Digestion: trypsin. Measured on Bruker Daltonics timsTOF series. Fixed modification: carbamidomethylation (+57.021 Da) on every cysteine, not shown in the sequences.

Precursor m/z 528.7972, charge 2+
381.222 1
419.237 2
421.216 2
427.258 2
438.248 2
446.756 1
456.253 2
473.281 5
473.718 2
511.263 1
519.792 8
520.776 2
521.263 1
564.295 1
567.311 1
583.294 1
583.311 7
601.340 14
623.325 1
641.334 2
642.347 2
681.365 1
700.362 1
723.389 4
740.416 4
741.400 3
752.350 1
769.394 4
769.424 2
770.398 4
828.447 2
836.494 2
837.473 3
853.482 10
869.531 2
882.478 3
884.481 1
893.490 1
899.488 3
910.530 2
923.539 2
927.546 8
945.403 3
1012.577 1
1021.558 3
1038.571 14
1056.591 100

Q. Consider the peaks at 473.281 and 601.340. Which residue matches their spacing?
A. The residue matching the gap of 128.059 is glutamine (Q), residue mass 128.059.

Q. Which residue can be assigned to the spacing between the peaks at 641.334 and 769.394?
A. With a residue mass of 128.059, glutamine (Q) matches the gap of 128.060.

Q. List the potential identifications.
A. EGLRQGQLR
Estimated confidence: 99%
Runners-up: n/a

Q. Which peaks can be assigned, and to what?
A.
mz,ion
1056.59,precursor
601.34,y5
927.55,y8
519.79,precursor-H2O++
473.28,y4
740.42,y6-NH3
769.39,b7
882.48,b8
741.40,a7
438.25,b4-H2O
641.33,b6
456.25,b4
623.33,b6-H2O

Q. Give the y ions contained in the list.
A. y4, y5 and y8.

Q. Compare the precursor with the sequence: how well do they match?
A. We calculate m/z 528.7991, so the error is -3.5 ppm.

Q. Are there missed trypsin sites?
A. Count: 1. Location: after R4.